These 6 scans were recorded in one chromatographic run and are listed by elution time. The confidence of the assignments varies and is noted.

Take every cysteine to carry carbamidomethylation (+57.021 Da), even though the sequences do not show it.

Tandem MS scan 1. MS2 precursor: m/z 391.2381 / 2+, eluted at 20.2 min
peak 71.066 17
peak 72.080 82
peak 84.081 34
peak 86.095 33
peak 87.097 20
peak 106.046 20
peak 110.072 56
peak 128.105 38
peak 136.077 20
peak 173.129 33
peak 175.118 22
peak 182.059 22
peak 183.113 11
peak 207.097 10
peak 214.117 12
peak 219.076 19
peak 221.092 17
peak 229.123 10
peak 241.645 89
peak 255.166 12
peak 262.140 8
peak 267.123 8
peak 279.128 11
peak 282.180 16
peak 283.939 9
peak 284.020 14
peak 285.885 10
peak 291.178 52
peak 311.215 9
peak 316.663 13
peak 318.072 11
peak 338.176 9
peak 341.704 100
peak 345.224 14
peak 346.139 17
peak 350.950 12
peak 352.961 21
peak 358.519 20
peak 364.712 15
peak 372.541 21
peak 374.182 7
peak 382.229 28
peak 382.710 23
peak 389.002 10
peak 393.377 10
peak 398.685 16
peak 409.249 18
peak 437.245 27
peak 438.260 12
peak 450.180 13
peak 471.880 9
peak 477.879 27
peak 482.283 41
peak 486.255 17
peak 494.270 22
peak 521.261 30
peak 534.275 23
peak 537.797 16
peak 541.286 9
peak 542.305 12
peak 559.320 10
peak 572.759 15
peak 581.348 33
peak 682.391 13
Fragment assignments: -
Best match: unidentified

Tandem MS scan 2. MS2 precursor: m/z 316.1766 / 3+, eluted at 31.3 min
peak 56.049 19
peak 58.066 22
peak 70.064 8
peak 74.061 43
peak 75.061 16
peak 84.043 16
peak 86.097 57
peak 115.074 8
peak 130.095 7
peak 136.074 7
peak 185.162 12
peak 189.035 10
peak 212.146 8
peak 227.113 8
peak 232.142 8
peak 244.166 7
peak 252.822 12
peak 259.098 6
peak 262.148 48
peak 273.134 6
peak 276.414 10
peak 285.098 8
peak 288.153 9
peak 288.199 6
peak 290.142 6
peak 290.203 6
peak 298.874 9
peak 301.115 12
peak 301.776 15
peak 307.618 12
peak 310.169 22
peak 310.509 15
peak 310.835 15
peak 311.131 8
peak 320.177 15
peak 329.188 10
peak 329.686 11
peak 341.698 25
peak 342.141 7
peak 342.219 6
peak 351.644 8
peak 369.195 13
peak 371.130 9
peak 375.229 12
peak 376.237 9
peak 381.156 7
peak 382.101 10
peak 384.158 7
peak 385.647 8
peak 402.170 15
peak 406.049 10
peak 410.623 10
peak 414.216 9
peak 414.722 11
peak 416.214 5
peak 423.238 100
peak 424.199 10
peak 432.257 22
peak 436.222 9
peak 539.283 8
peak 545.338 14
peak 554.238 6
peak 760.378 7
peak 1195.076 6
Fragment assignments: 262.148 y2, 375.229 y3, 432.257 y4, 545.338 y5, 341.698 y6++, 423.238 y7++, 402.170 b3, 414.722 y7-NH3++, 384.158 b3-H2O, 74.061 a1, 310.169 prec-H2O+++, 86.097 imm(L/I), 136.074 imm(Y)
Best match: TYHLGISR (confident, 99%)
Modifications: none | Precursor error: +5.0 ppm | Backbone bonds with an ion: 6 of 7 | Residues the ladder does not order: S7-R8

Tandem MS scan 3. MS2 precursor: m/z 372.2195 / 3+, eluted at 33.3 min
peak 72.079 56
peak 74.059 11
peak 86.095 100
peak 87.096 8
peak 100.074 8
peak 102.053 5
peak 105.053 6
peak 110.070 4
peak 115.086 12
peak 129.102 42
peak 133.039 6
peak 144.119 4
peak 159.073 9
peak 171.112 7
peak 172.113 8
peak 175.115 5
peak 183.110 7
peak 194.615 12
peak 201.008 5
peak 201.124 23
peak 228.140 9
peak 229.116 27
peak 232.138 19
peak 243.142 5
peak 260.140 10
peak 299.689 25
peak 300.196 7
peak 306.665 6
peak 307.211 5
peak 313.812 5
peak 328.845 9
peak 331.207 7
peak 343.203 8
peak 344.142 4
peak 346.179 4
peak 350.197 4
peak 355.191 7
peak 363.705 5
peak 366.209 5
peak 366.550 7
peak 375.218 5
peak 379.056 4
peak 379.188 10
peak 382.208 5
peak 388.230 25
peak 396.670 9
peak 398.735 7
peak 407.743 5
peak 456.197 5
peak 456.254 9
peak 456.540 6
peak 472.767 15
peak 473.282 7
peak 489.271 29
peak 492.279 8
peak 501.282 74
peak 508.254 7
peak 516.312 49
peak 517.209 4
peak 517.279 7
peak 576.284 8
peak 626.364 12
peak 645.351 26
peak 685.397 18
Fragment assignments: 175.115 y1, 232.138 y2, 331.207 y3, 388.230 y4, 194.615 y4++, 489.271 y5, 685.397 y7, 343.203 y7++, 472.767 y9++, 501.282 y10++, 171.112 b2, 626.364 b6, 398.735 y8-NH3++, 492.279 y10-H2O++, 366.209 prec-H2O+++, 183.110 int. VT-H2O, 201.124 int. VT, 260.140 int. MK, 72.079 imm(V), 74.059 imm(T), 86.095 imm(L/I)
Best match: LGMKPVTGVGR (confident, 99%)
Modifications: none | Precursor error: +3.4 ppm | Backbone bonds with an ion: 8 of 10 | Residues the ladder does not order: M3-K4, P5-V6

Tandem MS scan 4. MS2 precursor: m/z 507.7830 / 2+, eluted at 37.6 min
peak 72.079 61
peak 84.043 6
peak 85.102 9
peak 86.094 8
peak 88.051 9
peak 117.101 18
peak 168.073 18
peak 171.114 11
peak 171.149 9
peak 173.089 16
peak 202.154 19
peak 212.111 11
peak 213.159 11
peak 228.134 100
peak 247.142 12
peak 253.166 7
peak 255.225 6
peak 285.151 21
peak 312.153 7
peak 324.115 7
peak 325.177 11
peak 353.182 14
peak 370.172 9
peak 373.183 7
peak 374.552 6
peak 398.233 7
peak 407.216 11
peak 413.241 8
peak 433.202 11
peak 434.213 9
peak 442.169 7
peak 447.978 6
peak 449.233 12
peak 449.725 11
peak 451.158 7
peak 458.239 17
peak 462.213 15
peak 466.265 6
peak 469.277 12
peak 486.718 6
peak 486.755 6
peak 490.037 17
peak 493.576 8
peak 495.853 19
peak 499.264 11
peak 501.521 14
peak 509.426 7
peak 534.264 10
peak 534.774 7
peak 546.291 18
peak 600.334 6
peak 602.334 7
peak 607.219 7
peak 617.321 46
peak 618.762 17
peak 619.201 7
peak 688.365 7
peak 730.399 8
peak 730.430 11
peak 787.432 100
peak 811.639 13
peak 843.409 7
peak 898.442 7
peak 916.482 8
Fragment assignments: 433.202 y3, 546.291 y4, 617.321 y5, 730.399 y6, 787.432 y7, 458.239 y8++, 228.134 b2, 285.151 b3, 398.233 b4, 469.277 b5, 898.442 y8-NH3, 449.233 y8-H2O++, 449.725 y8-NH3++, 499.264 prec-NH3++, 171.114 int. GI, 72.079 imm(V), 84.043 imm(E-H2O), 86.094 imm(L/I)
Best match: VQGIALEER (confident, 99%)
Modifications: none | Precursor error: +0.9 ppm | Backbone bonds with an ion: 6 of 8 | Residues the ladder does not order: E7-R9

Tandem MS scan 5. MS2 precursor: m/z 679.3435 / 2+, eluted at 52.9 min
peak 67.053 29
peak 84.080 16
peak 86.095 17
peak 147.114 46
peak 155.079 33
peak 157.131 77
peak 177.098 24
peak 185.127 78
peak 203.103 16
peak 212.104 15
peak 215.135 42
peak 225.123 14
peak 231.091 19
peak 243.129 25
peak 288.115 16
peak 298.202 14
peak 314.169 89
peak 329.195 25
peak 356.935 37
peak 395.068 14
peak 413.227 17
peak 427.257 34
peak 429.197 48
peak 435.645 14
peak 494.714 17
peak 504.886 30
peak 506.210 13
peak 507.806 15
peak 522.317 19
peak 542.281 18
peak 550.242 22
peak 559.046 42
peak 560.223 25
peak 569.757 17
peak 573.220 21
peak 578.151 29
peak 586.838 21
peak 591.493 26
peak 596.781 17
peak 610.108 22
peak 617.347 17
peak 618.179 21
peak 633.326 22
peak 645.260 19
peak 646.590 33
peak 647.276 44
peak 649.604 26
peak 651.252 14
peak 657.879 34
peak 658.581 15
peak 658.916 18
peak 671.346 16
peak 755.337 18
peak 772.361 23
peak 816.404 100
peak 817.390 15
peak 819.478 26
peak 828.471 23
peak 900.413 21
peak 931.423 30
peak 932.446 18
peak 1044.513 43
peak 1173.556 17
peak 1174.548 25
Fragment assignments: 147.114 y1, 816.404 y7, 931.423 y8, 1044.513 y9, 1173.556 y10, 185.127 b2, 314.169 b3, 427.257 b4, 542.281 b5, 157.131 a2, 84.080 imm(K-NH3), 86.095 imm(L/I)
Best match: ALEIDPNNMNVK (fairly confident, 90%)
Modifications: none | Precursor error: +1.2 ppm | Backbone bonds with an ion: 5 of 11 | Residues the ladder does not order: A1-L2, P6-V11

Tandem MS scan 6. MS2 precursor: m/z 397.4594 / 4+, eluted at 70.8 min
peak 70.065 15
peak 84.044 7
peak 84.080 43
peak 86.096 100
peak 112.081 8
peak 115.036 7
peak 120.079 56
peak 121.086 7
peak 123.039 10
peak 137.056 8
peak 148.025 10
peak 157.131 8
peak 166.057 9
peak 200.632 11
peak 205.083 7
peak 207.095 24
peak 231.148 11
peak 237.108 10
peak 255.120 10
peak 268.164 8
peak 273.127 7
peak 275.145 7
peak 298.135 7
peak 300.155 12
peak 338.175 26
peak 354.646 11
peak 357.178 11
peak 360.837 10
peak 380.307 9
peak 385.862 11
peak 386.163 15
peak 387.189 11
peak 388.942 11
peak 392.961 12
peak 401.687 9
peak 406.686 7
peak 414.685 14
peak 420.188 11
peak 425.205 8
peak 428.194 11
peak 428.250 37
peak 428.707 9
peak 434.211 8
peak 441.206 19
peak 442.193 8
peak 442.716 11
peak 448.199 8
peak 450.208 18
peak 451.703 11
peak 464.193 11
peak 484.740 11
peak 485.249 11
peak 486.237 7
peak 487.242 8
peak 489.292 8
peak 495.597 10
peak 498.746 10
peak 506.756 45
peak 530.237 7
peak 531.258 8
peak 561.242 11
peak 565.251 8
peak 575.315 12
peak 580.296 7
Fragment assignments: 357.178 y6++, 450.208 y8++, 506.756 y9++, 338.175 y9+++, 575.315 b5, 441.206 y8-H2O++, 298.135 b3-NH3, 392.961 prec-H2O++++, 300.155 int. LAD, 84.044 imm(E-H2O), 84.080 imm(K-NH3), 86.096 imm(L/I), 120.079 imm(F)
Best match: VTNFILADHVSKEN (tentative, 60%)

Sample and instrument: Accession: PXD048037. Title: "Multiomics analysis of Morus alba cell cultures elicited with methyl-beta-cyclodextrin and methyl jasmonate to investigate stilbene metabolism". The specimen is from Morus alba. Experimental condition: material: suspension culture cells; extract: total protein, phenol extraction, tryptic digest. Protease used: trypsin. Instrument: 6550 iFunnel Q-TOF LC/MS (fragmentation by CID).